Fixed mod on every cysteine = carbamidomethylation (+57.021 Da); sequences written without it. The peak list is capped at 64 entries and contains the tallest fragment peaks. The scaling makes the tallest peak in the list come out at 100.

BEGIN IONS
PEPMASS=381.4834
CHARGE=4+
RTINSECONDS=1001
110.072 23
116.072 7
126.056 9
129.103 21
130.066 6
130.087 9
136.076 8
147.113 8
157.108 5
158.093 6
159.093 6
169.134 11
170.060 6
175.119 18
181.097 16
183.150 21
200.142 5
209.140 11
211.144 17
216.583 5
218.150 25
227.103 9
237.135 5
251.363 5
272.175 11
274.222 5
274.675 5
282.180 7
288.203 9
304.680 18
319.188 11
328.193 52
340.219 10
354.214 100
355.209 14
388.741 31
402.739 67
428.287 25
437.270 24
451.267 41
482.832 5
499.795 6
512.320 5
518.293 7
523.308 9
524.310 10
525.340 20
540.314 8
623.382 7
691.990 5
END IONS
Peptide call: RPEKPVPPPPPIAK
Reliability: 99%
Modified residues: none
Calculated mass: 1521.9031 Da
Error: +0.9 ppm
Intensity explained: 54%
Backbone bonds with an ion: 8 of 13
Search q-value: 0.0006
Species: Homo sapiens
Observed mass: 1521.904 Da
Ions assigned: 147.113 -> y1 | 218.150 -> y2 | 428.287 -> y4 | 525.340 -> y5 | 304.680 -> b5++ | 354.214 -> b6++ | 402.739 -> b7++ | 451.267 -> b8++ | 499.795 -> b9++ | 129.103 -> y1-H2O | 130.087 -> y1-NH3 | 237.135 -> b2-NH3 | 355.209 -> a3 | 183.150 -> internal PI-CO | 211.144 -> internal PI | 227.103 -> internal PE | 282.180 -> internal PIA

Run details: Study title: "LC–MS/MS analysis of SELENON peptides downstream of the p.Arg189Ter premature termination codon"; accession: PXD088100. Sample organism: Homo sapiens. Sample details: strain: HEK293; material: cultured cells; genotype: expressing wild-type SELENON (FLAG-tagged); treatment: sodium selenite; dose: 1 µM; extract: FLAG immunoprecipitation, gel-separated. Proteins were proteolysed with trypsin. Tandem mass spectra were obtained on Q Exactive by means of HCD fragmentation.